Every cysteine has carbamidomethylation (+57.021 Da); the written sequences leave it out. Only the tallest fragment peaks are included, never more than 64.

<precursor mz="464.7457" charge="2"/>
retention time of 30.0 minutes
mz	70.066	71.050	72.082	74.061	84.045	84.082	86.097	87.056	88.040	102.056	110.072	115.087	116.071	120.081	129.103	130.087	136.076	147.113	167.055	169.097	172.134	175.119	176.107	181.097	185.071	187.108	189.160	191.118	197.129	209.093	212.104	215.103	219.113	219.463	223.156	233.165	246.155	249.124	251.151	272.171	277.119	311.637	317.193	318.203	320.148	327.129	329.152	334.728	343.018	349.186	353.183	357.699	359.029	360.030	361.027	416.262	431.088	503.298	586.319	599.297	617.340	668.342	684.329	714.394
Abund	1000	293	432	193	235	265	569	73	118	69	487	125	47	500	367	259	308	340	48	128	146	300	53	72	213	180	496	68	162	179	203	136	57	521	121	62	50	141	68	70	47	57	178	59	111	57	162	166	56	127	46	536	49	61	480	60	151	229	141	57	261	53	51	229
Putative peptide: VDPNSVAAR, probability 0.99
Modifications: none; Elemental formula: C38H65N13O14; Protein: LD20793p (PeriA, O17452); Residues: 165-173; Precursor neutral mass: 927.477 Da; Order not fixed by the main ion series: V1-D2
Fragment matches: imm. P (70.07) | imm. V (72.08) | imm. N (87.06) | imm. D (88.04) | y1+ (175.12) | a2+ (187.11) | b2+ (215.10) | y2+ (246.16) | y3+ (317.19) | internal DPN (327.13) | y7-NH3++ (349.19) | y7++ (357.70) | y4+ (416.26) | y5+ (503.30) | y6+ (617.34) | y7+ (714.39)

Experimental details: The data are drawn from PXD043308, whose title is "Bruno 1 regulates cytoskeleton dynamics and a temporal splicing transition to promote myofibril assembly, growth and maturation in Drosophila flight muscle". The analysed material came from Drosophila melanogaster. Sample details: material: flight muscle. The enzyme used for digestion was trypsin. Mass spectrometer: Q Exactive HF. Fragmentation method: HCD.